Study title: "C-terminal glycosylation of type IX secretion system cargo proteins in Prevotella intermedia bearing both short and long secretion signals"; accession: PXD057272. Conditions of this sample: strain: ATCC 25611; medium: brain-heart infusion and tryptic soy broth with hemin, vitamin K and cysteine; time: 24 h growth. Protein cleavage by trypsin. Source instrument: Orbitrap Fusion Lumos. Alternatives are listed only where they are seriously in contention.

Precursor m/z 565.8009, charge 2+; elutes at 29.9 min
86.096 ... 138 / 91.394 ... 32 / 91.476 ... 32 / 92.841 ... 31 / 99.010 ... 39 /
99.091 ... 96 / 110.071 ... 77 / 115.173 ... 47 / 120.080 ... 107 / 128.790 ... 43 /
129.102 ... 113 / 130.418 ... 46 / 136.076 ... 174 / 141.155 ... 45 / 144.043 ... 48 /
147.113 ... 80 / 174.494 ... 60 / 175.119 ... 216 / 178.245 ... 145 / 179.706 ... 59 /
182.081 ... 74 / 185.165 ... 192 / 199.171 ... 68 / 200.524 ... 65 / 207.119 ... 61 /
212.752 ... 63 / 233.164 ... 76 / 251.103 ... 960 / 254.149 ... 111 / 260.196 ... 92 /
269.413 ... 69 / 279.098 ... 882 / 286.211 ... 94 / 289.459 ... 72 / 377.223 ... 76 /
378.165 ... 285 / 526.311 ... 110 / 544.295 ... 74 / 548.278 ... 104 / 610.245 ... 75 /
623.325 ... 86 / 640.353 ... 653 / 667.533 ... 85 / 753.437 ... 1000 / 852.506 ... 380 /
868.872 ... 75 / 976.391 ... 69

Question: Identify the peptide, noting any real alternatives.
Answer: DYVINTLHR
How sure: firm, 99%

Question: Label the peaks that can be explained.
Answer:
- 86.10: immonium L/I
- 110.07: immonium H
- 136.08: immonium Y
- 175.12: y1
- 251.10: a2
- 279.10: b2
- 377.22: y6++
- 378.17: b3
- 526.31: y4
- 623.33: y5-NH3
- 640.35: y5
- 753.44: y6
- 852.51: y7